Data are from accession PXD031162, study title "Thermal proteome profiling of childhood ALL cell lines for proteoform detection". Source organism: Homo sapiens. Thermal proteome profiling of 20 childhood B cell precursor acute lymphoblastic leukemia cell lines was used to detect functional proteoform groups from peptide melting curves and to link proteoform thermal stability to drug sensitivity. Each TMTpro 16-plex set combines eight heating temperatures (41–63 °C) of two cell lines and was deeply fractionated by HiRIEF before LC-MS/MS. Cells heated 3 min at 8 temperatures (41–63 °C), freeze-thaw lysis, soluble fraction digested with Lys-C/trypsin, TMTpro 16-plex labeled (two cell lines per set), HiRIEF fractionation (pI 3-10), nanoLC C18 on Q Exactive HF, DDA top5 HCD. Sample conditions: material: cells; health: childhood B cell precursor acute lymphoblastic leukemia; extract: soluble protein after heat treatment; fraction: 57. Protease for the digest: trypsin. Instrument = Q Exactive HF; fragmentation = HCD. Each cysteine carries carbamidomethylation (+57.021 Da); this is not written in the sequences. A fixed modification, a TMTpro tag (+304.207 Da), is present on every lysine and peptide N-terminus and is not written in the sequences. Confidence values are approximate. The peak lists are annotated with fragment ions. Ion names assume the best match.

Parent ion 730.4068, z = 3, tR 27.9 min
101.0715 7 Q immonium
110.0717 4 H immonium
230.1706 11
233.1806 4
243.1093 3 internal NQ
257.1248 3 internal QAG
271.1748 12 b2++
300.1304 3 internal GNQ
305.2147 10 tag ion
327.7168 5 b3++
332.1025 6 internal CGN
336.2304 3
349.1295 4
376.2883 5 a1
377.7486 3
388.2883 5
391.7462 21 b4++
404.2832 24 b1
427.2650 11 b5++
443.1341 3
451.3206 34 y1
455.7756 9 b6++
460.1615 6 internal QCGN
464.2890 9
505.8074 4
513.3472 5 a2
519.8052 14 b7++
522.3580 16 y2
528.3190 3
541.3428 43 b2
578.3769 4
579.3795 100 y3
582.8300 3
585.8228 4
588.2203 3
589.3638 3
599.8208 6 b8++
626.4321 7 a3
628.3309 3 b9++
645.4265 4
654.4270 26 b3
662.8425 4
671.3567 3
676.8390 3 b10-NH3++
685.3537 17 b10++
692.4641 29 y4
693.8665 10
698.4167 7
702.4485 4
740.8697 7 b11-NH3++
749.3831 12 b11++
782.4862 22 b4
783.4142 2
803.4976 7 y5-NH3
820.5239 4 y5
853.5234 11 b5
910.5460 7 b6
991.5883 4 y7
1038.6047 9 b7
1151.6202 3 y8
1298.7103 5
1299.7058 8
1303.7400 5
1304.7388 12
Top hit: VHIQAGQCGNQIGAK
Assignment confidence: possible
Other contenders: VHLQAGQCGNQIGAK (possible)
Precursor neutral mass: 2188.199 Da